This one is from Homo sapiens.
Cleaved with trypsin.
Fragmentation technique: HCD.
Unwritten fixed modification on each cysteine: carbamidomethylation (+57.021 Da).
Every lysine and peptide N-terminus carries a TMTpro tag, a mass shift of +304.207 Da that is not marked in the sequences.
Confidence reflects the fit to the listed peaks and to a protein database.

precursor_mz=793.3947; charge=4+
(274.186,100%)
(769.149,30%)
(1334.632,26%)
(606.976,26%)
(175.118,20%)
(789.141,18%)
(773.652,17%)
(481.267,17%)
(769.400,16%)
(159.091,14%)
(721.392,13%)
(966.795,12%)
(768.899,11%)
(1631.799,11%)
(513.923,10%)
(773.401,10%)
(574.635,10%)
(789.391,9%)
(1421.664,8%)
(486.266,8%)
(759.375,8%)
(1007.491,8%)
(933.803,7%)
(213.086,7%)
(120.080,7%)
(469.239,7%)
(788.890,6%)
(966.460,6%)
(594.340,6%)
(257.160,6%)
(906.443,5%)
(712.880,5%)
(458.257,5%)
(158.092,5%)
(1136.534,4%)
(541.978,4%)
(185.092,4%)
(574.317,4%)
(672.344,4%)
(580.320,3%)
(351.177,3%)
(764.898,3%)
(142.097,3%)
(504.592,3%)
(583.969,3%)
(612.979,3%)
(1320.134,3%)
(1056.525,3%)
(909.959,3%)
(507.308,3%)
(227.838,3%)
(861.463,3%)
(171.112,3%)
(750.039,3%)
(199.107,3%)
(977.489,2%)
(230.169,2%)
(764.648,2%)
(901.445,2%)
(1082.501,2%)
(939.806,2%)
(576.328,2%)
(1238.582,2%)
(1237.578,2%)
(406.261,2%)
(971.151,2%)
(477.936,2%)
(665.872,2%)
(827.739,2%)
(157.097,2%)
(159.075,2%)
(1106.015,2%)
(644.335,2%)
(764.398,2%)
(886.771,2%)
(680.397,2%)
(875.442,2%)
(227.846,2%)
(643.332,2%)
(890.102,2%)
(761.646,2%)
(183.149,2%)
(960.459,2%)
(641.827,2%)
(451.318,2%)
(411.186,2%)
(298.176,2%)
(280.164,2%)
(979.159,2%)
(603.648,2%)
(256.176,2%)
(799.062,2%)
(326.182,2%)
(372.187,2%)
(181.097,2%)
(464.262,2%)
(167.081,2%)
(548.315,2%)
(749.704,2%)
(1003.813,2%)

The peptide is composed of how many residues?
26 residues long.

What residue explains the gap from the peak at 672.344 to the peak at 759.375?
Observed 87.031, residue mass 87.032, matched to serine (S).

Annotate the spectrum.
- 175.118: y1
- 274.186: y2
- 486.266: y4
- 672.344: y5
- 759.375: y6
- 906.443: y7
- 1007.491: y8
- 1136.534: y9
- 1237.578: y10
- 1334.632: y11
- 1421.664: y12
- 1631.799: y14
- 406.261: b1
- 507.308: b2
- 594.340: b3
- 481.267: b7++
- 458.257: b11+++
- 513.923: b12+++
- 875.442: b14++
- 583.969: b14+++
- 612.979: b15+++
- 966.460: b24+++
- 158.092: y1-NH3
- 256.176: y2-H2O
- 257.160: y2-NH3
- 372.187: y3-NH3
- 469.239: y4-NH3
- 1056.525: y19-H3PO4++
- 576.328: b3-H2O
- 721.392: b12-H3PO4++
- 909.959: b15-H2O++
- 768.899: prec-H3PO4++++
- 788.890: prec-H2O++++
- 789.141: prec-NH3++++
- 157.097: int(SP-CO)
- 159.075: int(SA)
- 167.081: int(SP-H2O)
- 171.112: int(PT-CO)
- 181.097: int(PT-H2O)
- 185.092: int(SP)
- 199.107: int(PT)
- 213.086: int(PD)
- 280.164: int(PLS-H2O)
- 298.176: int(PLS)
- 120.080: Imm-F
- 159.091: Imm-W
- 769.149: prec-H3PO4++++ iso1
- 769.400: prec-H3PO4++++ iso2
- 789.391: prec-NH3++++ iso1
- 966.795: b24+++ iso1
- 1238.582: y10 iso1

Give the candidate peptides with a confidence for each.
1) TTSPGGRPSARS(+79.97)PLSPTETFSWPDVR [strong]
2) TTSPGGRPS(+79.97)ARSPLSPTETFSWPDVR [very weak]
The site of the modification is ambiguous.

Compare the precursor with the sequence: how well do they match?
The mass error is -0.7 ppm, as the calculated m/z is 793.3952.

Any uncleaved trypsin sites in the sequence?
1, on the C-terminal side of R11.

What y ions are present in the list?
y1, y2, y4, y5, y6, y7, y8, y9, y10, y11, y12 and y14.

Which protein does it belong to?
Pleckstrin homology domain-containing family G member 3 (PLEKHG3, A1L390), residues 1026 to 1051.